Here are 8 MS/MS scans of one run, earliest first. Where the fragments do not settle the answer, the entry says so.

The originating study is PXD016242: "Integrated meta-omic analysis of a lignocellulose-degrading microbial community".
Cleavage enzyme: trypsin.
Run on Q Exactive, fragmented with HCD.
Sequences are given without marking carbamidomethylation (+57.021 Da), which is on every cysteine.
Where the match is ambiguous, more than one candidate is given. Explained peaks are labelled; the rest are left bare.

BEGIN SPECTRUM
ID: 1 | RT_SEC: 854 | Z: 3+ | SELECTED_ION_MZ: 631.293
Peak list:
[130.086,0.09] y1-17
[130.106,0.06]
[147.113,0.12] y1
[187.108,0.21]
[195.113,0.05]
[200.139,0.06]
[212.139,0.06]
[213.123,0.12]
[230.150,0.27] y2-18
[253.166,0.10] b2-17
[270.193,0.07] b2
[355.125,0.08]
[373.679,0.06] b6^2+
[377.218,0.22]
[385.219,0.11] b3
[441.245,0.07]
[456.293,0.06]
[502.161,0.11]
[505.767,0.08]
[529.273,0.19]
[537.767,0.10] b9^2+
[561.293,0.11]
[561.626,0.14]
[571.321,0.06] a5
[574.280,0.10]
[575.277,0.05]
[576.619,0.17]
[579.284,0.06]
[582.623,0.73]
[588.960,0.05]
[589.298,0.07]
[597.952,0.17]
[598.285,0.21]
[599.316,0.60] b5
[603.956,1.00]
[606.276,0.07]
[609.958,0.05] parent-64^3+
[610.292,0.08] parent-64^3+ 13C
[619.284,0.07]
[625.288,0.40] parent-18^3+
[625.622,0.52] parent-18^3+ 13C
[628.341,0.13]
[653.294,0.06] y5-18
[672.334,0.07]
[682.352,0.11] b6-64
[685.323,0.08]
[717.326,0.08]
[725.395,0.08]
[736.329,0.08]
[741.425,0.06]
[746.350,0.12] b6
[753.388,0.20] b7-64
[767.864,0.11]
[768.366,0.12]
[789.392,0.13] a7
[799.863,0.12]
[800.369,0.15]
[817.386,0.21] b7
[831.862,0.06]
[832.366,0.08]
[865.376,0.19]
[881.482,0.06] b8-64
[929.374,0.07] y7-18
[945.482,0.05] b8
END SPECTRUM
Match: IRDVDM(ox)AKEM(ox)MEYTK (low, 55%) or IRDVDM(ox)AKEMM(ox)EYTK (low, 40%)
Positional isomers that this scan does not fully resolve.
From protein: Flagellin (fla, L7VMT1)
Position in protein: 373-387
Species: Thermoclostridium stercorarium

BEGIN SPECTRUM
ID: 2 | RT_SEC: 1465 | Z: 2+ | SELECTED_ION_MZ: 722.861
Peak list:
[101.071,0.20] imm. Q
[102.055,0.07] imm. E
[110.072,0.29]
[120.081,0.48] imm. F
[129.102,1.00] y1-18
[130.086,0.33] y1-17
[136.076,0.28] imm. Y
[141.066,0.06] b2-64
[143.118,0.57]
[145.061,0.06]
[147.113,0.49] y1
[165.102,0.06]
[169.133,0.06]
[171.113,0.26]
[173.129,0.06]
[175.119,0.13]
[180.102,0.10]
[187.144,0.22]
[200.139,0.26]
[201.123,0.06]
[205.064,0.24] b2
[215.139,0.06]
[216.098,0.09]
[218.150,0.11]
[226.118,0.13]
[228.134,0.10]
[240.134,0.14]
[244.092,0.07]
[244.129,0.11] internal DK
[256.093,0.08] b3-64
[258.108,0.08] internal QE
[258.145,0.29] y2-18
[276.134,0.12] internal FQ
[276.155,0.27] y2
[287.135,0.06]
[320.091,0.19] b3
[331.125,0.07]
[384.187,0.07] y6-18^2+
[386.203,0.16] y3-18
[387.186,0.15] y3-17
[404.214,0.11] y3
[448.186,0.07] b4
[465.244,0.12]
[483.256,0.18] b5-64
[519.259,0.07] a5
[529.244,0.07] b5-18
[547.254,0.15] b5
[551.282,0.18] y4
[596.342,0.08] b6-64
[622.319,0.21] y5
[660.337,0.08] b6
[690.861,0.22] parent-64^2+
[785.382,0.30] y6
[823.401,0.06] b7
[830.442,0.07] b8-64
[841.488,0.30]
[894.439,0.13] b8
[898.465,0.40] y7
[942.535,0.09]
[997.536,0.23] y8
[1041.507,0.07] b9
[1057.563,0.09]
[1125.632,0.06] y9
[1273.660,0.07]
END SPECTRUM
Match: M(ox)GDKVLYAFQEK (high, 99%)
Cleavages seen: 10 of 11
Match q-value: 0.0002
From protein: Bifunctional protein GlmU (glmU, A3DIP9)
Position in protein: 64-75
Species: Acetivibrio thermocellus

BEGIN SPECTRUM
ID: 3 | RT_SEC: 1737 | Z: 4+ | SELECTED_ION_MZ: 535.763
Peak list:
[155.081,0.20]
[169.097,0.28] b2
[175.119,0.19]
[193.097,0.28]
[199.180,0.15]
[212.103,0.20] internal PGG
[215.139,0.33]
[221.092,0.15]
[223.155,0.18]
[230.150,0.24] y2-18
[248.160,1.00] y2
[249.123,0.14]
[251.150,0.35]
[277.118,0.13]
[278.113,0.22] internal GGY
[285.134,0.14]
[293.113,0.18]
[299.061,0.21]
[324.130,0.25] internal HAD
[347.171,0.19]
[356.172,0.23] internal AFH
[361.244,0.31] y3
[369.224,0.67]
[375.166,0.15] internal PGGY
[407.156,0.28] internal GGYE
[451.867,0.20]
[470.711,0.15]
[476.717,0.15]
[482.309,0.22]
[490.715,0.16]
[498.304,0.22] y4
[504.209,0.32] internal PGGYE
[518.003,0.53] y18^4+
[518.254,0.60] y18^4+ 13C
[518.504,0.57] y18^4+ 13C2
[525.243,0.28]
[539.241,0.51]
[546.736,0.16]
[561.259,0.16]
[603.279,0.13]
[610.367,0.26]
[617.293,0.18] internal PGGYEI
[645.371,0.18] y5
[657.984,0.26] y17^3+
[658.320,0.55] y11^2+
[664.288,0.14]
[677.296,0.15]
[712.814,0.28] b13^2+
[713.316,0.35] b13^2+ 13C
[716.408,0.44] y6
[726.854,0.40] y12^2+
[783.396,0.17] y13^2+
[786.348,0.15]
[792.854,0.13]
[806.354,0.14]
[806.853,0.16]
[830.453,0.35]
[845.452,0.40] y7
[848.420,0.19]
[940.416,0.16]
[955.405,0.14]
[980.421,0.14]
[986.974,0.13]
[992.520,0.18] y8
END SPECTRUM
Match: APGGYEIHADHFEAFHITK (high, 99%)
Cleavages seen: 12 of 18
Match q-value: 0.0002
From protein: Asparagine--tRNA ligase (asnS, B5Y849)
Position in protein: 80-98
Species: Coprothermobacter proteolyticus

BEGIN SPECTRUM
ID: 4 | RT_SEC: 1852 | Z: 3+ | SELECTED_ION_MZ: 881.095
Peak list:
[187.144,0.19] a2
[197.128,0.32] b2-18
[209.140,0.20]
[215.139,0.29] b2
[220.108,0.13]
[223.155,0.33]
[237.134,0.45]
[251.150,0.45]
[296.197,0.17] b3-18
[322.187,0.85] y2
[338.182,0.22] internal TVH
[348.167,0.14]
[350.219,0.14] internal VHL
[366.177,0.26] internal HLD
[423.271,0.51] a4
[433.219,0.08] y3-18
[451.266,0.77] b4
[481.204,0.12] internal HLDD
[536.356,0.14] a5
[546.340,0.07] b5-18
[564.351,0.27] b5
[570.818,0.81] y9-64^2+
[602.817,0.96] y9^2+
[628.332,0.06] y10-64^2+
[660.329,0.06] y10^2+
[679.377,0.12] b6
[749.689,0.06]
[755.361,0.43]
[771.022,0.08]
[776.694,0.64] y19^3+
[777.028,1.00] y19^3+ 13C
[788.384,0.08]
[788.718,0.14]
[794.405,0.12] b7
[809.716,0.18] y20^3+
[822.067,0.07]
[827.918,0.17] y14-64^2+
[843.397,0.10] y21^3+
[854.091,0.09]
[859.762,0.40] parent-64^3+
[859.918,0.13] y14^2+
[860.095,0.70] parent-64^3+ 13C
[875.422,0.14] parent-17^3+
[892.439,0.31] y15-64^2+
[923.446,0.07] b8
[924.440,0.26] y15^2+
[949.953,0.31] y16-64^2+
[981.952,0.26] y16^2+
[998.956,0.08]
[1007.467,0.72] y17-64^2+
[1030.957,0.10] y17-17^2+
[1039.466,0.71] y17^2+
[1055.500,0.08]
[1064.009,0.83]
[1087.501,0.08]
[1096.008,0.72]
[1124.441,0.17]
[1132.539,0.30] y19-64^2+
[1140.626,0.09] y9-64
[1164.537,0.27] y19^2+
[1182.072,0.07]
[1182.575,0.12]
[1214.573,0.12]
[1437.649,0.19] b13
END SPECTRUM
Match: ITVHLDDEGNVEDTRLHVM(ox)EFR (high, 99%)
Cleavages seen: 11 of 21
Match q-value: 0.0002
From protein: Ni/Fe hydrogenase subunit alpha (DNK57_05510, A0A842YQQ1)
Position in protein: 18-39
Species: Methanothermobacter thermautotrophicus

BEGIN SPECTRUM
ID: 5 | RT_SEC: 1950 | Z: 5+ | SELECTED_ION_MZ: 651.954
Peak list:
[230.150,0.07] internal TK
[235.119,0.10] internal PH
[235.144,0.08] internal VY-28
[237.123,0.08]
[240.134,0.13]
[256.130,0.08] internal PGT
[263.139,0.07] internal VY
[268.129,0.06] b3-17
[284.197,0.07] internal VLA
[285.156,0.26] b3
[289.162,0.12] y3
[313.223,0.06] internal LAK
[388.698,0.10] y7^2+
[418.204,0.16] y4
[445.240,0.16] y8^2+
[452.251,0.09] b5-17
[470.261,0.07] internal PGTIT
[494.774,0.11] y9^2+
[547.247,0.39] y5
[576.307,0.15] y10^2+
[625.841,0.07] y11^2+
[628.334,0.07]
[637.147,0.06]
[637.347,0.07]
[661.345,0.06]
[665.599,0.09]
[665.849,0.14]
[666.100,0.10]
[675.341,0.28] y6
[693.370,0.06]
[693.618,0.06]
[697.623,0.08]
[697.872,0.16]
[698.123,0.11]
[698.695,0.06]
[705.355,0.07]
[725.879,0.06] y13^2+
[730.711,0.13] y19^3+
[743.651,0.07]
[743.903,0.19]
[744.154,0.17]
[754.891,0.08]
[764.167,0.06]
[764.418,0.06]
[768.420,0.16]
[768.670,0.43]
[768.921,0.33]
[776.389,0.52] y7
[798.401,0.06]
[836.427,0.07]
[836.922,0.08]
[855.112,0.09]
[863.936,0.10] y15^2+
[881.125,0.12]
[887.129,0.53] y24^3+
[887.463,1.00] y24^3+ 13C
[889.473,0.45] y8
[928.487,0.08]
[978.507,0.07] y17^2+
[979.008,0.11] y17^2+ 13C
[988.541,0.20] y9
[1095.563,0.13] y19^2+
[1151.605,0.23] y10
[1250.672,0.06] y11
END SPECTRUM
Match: GQVLAKPGTITPHTKFEAEVYVLTKEEGGR (high, 99%)
Cleavages seen: 15 of 29
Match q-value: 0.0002
From protein: Elongation factor Tu (tuf, A0A1H3D2Z4)
Position in protein: 293-322
Species: Tepidimicrobium xylanilyticum

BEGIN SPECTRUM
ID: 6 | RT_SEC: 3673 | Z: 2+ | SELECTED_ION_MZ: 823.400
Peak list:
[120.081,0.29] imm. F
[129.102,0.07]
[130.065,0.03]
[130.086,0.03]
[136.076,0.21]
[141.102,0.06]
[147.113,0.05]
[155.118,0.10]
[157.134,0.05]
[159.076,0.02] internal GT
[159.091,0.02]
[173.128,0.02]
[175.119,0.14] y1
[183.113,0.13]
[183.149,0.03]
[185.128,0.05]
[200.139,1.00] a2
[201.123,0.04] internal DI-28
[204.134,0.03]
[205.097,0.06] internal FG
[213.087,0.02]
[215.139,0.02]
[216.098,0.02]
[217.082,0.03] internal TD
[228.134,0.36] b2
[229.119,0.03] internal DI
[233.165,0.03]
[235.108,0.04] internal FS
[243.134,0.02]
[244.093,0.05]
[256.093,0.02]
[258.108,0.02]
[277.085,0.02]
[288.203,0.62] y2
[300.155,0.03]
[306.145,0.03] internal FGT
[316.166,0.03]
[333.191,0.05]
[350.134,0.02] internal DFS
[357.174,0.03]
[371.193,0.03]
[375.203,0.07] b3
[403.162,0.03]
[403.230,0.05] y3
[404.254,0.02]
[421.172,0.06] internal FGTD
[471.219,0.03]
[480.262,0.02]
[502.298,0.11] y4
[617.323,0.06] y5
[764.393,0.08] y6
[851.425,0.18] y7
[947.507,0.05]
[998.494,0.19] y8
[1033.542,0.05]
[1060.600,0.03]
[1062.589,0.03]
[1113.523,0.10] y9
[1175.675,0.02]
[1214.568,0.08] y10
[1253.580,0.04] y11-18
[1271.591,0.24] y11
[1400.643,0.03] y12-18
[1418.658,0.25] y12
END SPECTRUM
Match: NIFGTDFSFDVDIR (high, 99%)
Cleavages seen: 12 of 13
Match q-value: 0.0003
From protein: NADH dehydrogenase (Quinone) (Cthe_0341, A3DCA0)
Position in protein: 262-275
Species: Acetivibrio thermocellus

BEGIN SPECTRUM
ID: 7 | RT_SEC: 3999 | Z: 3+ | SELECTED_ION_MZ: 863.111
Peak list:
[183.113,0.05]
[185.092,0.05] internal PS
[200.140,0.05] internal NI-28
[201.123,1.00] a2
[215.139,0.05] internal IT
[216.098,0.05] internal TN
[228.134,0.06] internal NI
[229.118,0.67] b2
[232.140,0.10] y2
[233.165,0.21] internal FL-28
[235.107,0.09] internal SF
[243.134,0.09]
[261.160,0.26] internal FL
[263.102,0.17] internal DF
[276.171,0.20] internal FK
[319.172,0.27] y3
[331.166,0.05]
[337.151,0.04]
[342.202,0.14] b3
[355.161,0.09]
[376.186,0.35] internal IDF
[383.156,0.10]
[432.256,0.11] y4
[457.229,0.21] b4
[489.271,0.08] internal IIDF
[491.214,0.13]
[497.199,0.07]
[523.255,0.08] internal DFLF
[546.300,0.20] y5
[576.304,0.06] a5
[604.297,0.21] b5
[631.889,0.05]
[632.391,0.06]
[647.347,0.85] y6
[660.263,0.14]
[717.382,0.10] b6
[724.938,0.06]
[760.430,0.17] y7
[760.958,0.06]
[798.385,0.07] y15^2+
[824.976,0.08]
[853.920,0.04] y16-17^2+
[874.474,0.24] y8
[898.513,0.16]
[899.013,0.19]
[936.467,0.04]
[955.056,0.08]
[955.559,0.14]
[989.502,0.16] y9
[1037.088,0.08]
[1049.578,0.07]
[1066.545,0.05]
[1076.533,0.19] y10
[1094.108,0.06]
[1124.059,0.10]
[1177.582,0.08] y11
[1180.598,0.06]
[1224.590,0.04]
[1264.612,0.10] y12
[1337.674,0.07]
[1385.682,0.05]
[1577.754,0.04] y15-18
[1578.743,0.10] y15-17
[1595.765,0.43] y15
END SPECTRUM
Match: DIIDFLFKPSFSTSDNITNISGR (high, 99%)
Cleavages seen: 17 of 22
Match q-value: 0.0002
From protein: Chemotaxis protein CheA (Cthe_0490, A3DCP9)
Position in protein: 500-522
Species: Acetivibrio thermocellus

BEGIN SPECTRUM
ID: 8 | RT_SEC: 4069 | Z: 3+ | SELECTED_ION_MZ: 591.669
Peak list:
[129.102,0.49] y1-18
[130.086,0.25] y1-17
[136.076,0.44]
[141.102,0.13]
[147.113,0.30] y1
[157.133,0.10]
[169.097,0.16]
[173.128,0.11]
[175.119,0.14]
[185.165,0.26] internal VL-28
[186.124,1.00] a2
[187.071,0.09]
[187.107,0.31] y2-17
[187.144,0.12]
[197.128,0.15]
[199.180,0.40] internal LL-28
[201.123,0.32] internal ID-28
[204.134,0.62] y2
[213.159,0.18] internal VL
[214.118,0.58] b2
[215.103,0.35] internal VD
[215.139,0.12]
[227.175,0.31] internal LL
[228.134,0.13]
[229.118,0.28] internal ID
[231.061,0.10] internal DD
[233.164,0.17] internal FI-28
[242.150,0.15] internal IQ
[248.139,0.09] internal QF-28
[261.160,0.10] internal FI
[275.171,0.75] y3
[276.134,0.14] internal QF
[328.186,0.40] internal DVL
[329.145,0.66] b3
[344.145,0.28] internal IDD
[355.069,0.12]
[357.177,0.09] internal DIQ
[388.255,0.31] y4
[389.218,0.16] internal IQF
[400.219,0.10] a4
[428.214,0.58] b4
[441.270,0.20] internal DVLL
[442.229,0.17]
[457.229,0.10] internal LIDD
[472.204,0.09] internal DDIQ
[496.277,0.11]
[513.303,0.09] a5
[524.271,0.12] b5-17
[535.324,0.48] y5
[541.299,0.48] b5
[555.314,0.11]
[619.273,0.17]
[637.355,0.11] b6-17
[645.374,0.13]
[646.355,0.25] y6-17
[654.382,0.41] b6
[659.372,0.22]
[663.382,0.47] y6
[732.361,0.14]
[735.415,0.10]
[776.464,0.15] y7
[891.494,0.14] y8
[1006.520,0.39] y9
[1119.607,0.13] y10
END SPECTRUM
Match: NVDVLLIDDIQFIAGK (high, 99%)
Cleavages seen: 14 of 15
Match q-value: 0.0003
From protein: Chromosomal replication initiator protein DnaA (dnaA, A0A1H3AJ25)
Position in protein: 203-218
Species: Tepidimicrobium xylanilyticum